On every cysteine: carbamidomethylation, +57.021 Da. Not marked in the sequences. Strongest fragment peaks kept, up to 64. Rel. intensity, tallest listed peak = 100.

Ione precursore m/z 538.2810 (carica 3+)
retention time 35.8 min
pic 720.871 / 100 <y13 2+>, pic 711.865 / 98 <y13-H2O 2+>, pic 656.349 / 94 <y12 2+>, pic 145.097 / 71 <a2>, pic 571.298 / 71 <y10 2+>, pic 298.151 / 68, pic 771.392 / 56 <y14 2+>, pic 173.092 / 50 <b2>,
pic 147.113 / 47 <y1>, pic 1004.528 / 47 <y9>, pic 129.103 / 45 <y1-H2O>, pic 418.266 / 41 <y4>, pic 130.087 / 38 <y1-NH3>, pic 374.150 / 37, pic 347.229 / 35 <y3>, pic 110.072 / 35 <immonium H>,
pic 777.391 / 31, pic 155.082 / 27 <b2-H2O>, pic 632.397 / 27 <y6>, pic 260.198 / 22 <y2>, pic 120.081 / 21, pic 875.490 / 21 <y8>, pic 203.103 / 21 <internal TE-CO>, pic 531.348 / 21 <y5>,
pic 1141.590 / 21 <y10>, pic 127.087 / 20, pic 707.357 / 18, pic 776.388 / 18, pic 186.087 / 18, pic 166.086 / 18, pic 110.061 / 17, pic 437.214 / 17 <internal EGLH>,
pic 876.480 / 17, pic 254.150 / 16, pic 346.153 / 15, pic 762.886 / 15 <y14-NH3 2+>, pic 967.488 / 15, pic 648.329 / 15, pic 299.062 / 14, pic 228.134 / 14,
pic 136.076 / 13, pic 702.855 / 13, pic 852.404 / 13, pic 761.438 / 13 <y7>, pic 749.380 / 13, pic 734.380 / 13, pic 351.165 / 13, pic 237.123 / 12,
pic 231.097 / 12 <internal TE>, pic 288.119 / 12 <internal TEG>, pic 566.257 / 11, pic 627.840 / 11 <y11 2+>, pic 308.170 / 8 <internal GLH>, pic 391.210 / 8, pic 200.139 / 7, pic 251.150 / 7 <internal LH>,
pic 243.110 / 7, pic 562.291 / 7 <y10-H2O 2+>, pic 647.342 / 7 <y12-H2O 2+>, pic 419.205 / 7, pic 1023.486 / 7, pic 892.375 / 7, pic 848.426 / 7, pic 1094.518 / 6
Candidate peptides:
#1 ATEGLHENETLASLK 0.99
Modified residues: none
Formula: C68H113N19O26
Theoretical neutral mass: 1611.8104 Da
Share of listed intensity explained: 67%
Cleavages seen: 14 of 14
From protein: Guanine nucleotide-binding protein subunit beta-5 (GNB5, O14775)
Order taken from the database: none

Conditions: Organism(s): Homo sapiens. Peptides were fragmented with HCD.